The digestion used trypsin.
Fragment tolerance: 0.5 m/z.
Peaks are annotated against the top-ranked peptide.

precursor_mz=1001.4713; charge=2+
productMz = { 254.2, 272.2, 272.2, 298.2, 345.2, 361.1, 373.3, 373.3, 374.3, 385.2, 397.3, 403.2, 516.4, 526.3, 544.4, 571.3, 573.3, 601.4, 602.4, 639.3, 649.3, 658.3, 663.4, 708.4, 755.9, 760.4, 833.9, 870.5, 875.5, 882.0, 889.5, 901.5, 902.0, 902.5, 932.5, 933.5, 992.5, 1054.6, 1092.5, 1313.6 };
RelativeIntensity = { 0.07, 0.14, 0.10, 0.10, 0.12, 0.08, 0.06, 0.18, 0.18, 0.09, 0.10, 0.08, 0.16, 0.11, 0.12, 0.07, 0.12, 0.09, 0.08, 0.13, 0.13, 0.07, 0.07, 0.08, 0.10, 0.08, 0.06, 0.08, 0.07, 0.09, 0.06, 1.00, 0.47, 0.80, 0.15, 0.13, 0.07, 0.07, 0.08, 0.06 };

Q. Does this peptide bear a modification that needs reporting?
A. Yes, it is modified: carbamidomethylation on C11.

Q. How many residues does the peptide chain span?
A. 17 amino acid residues.

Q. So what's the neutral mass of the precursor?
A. The calculation (m/z − 1.00728) × 2 returns 2000.928 Da.

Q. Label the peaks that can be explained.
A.
ion	m/z
y2	272.2
y3	373.3
y5	601.4
y7	875.5
y8	932.5
y15^2	901.5
b3	298.2
b4	397.3
b5	544.4
y2-H2O	254.2
b5-H2O	526.3
b7-H2O	760.4
b8-H2O	889.5
a5	516.4
a6	663.4
prec-H2O^2	992.5

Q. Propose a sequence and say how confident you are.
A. SIPVFFSEYGC[Carbamidomethyl]NEVTPR
How sure: very high